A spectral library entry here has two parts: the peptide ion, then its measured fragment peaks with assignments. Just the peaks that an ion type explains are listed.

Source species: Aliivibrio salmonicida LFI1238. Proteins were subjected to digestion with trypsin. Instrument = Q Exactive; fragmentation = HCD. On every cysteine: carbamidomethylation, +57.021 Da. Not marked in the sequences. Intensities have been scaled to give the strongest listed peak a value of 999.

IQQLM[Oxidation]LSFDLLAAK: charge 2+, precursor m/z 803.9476
120.081 649 imm F
129.102 365 y(1)-H2O
130.086 223 y(1)-NH3
147.113 445 y(1)
199.181 328 int. LL-CO
214.155 264 a(2)
218.150 369 y(2)
225.124 259 b(2)-NH3
227.175 695 int. LL
242.150 999 b(2)
257.124 157 int. QQ
289.187 397 y(3)
353.182 200 b(3)-NH3
370.209 485 b(3)
402.271 227 y(4)
515.355 236 y(5)
674.370 181 y(12)-H2O 2+
777.452 174 y(7)
864.483 358 y(8)
977.567 269 y(9)
1060.606 167 y(10)-CH4SO
1124.604 179 y(10)
Confidence in the match: very high

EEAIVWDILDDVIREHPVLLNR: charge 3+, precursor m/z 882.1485
185.128 90 int. AI
197.128 114 int. PV
201.123 118 int. DI-CO
228.134 84 int. LN
229.118 128 int. DI
231.098 177 a(2)
241.082 179 b(2)-H2O
259.092 291 b(2)
312.119 320 b(3)-H2O
330.129 576 b(3)
415.219 101 a(4)
425.203 133 b(4)-H2O
443.214 190 b(4)
673.407 240 y(11) 2+
711.452 184 y(6)
730.920 315 y(12) 2+
788.437 85 y(13) 2+
844.975 146 y(14) 2+
848.512 93 y(7)
901.518 299 y(15) 2+
959.031 320 y(16) 2+
959.533 417 y(8)-H2O
1052.071 687 y(17) 2+
1052.573 999 y(17) 2+ isotope
1101.606 510 y(18) 2+
1102.107 768 y(18) 2+ isotope
1193.666 102 y(20) 2+
Confidence in the match: high

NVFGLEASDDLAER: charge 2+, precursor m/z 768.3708
120.081 396 imm F
143.118 49 int. GL-CO
171.113 51 int. GL
175.119 156 y(1)
186.124 999 a(2)
205.097 119 int. FG
214.119 459 b(2)
215.139 35 int. LE-CO
243.134 64 int. LE
300.155 31 int. GLE
304.162 44 y(2)
318.181 60 int. FGL
343.177 39 b(3)-H2O
344.161 30 b(3)-NH3
361.187 138 b(3)
375.198 61 y(3)
418.208 72 b(4)
447.224 30 int. FGLE
488.283 178 y(4)
603.310 136 y(5)
718.336 66 y(6)
805.368 221 y(7)
876.405 332 y(8)
987.437 69 y(9)-H2O
1005.448 267 y(9)
1118.532 78 y(10)
1175.554 235 y(11)
1322.623 151 y(12)
Confidence in the match: very high

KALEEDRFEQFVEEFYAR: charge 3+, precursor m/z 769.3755
175.119 412 y(1)
182.129 114 b(2)-H2O
183.113 425 b(2)-NH3
185.128 95 int. AL
200.139 257 b(2)
201.123 580 int. VE-CO
211.108 124 int. VE-H2O
215.139 110 int. LE-CO
229.118 194 int. VE
243.134 162 int. LE
295.213 109 b(3)-H2O
409.219 119 y(3)
556.288 339 y(4)
623.807 165 b(10) 2+
685.330 322 y(5)
697.340 131 b(11) 2+
763.701 114 parent-NH3 3+
810.893 253 y(12) 2+
811.395 288 b(13) 2+
814.372 514 y(6)
868.407 224 y(13) 2+
913.441 310 y(7)
932.928 251 y(14) 2+
997.450 400 y(15) 2+
1053.992 894 y(16) 2+
1060.509 219 y(8)
1089.510 999 y(17) 2+
1188.571 142 y(9)
Confidence in the match: very high